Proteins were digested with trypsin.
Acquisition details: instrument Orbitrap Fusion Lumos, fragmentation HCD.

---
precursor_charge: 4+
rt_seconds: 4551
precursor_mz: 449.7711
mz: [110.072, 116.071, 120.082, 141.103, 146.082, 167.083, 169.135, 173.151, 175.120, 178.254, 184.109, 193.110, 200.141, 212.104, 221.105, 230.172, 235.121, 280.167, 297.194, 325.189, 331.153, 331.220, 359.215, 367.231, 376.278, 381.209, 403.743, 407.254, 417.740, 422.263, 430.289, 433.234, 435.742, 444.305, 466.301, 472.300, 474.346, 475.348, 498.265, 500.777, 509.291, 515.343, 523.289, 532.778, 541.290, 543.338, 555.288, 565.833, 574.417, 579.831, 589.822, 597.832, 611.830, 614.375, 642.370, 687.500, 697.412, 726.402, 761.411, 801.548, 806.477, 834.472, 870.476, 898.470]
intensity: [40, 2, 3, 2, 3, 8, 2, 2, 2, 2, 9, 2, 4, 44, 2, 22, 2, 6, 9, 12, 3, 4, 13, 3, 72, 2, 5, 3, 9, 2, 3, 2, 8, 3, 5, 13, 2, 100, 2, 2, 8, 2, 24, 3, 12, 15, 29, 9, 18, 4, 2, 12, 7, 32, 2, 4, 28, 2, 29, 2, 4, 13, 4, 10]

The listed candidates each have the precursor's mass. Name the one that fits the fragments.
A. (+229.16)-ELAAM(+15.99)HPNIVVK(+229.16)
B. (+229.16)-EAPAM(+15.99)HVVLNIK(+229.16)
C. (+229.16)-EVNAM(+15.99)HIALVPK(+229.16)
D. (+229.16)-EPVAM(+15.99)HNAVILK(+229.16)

(+229.16)-ELAAM(+15.99)HPNIVVK(+229.16), listed as A. Matching the b and y ions to the spectrum gives 14 for A, 2 for B, 2 for C and 2 for D.

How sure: 99%
Interpreted peaks:
110.07 imm(H)
184.11 internal-PN-CO
212.10 internal-PN
230.17 tag ion
235.12 internal-HP
325.19 internal-PNI
331.22 a1+
359.22 b1+
376.28 y1+
444.31 a2+
472.30 b2+
475.35 y2+
498.27 b7++
515.34 a3+
543.34 b3+
555.29 b8++
574.42 y3+
611.83 b9++
614.38 b4+
687.50 y4+
697.41 b5-CH4SO+
761.41 b5+
801.55 y5+
834.47 b6-CH4SO+
870.48 a6+
898.47 b6+